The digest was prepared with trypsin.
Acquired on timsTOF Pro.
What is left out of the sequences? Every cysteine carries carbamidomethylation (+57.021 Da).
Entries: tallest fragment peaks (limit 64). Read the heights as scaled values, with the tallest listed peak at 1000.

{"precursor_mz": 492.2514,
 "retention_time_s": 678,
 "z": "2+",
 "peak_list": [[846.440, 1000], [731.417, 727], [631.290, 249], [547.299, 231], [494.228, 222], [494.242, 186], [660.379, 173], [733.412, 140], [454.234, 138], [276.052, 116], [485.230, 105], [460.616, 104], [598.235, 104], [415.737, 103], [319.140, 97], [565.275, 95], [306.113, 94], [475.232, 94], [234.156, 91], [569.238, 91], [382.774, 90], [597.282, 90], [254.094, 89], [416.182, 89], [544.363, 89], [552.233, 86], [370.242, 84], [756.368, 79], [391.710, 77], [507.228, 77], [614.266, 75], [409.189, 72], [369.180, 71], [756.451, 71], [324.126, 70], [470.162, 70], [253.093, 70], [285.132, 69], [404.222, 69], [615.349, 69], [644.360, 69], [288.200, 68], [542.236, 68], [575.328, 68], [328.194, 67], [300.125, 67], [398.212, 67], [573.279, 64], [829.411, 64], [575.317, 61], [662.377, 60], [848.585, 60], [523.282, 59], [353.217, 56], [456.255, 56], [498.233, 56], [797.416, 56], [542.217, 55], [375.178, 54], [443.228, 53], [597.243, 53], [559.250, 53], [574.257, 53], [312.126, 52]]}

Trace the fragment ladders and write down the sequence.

With a charge of 2+, the precursor at m/z 492.2514 amounts to 982.488 Da as a neutral molecule.

For the y series, read from the C-terminus and start from water plus a proton (19.018):
y2 288.200: +269.182 = a gap that could be L/I + R
y4 547.299: +259.099 = a gap that could be C(+57.02) + V, or M + Q
y5 660.379: +113.080 = L/I
y6 731.417: +71.038 = A
y7 846.440: +115.023 = D
Taking the last y ion from MH+ leaves 137.06 = H

For the b series, read from the N-terminus and start from a proton (1.007):
b2 253.093: +252.086 = a gap that could be D + H
b3 324.126: +71.033 = A
b5 597.243: +273.117 = a gap that could be C(+57.02) + L/I, or S + W
MH+ less water exceeds the last b ion by 368.24, corresponding to residues not identified by this step

Across the two ladders, b 597.243 to the complement of y 547.299: 160.04 = C(+57.02)
Across the two ladders, b 597.243 to the complement of y 288.200: 99.06 = V

Result: HDALCV<gap 269.182>, incomplete where a mass is shown. L is written for L/I.

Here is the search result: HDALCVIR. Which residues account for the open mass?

The gap of 269.182 is IR, calculated 269.185.
The whole peptide comes to 982.502 Da, against 982.488 measured.

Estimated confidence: 0.99
Peak annotations: 253.093 b2, 288.200 y2, 306.113 b3-H2O, 324.126 b3, 370.242 y3-NH3, 547.299 y4, 597.243 b5, 660.379 y5, 731.417 y6, 829.411 y7-NH3, 846.440 y7